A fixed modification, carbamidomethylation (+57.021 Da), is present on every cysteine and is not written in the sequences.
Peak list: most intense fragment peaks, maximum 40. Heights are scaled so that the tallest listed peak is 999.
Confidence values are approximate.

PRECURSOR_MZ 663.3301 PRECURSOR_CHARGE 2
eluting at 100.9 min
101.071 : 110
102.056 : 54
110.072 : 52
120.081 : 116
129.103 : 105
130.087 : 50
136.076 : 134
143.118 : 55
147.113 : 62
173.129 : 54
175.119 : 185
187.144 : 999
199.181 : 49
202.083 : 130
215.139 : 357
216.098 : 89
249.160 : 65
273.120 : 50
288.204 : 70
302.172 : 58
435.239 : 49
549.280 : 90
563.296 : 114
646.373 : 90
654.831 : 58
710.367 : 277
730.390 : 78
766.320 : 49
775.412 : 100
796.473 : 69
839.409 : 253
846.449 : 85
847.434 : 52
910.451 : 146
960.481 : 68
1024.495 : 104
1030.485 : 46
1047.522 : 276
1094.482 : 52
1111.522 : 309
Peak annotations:
175.119 y1
288.204 y2
435.239 y3
563.296 y4
710.367 y5
839.409 y6
910.451 y7
1024.495 y8
1111.522 y9
215.139 b2
302.172 b3
775.412 y6-CH4SO
846.449 y7-CH4SO
1047.522 y9-CH4SO
187.144 a2
202.083 internal SN
273.120 internal SNA
101.071 imm(Q)
102.056 imm(E)
120.081 imm(F)
Best hit: TLSNAEFQM[Oxidation]LR, confident, 99%
PTMs: oxidation on M9
Calculated mass: 1324.6445 Da
Precursor mass error: +0.8 ppm
Backbone bonds with an ion: 9 of 10
From protein: Carbamoyl-phosphate synthase [ammonia], mitochondrial (CPS1, P31327)
Observed mass: 1324.646 Da

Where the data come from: Source organism: Homo sapiens. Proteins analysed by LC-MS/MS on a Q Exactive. Experimental condition: method: Q Exactive, LC-MS/MS. For these spectra the fragmentation method was HCD.